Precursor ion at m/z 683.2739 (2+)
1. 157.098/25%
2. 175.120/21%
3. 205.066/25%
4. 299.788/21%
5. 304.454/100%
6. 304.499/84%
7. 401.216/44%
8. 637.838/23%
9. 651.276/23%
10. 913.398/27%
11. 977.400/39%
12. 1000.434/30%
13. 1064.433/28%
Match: M[Oxidation]GPSGGEGM[Oxidation]EPER
Conf.: 0.90
Monoisotopic mass: 1364.5337 Da | Mass error: -0.3 ppm | Explained intensity: 48% | Protein match: LIM and SH3 domain protein 1 (LASP1, Q14847) | Protein positions: 131-143
Explained peaks: y1+ at 175.120, b2+ at 205.066, y3+ at 401.216, p-CH4SO++ at 651.276, y9-CH4SO+ at 913.398, y9+ at 977.400, y10-CH4SO+ at 1000.434, y10+ at 1064.433

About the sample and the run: The origin of the sample is Homo sapiens. Sample details: material: cells; extract: streptavidin pull-down of biotinylated proteins. For digestion, trypsin was used. The mass spectrometer was Q Exactive HF. Multiply charged fragments may be listed at their singly charged m/z, since the data were charge-deconvoluted.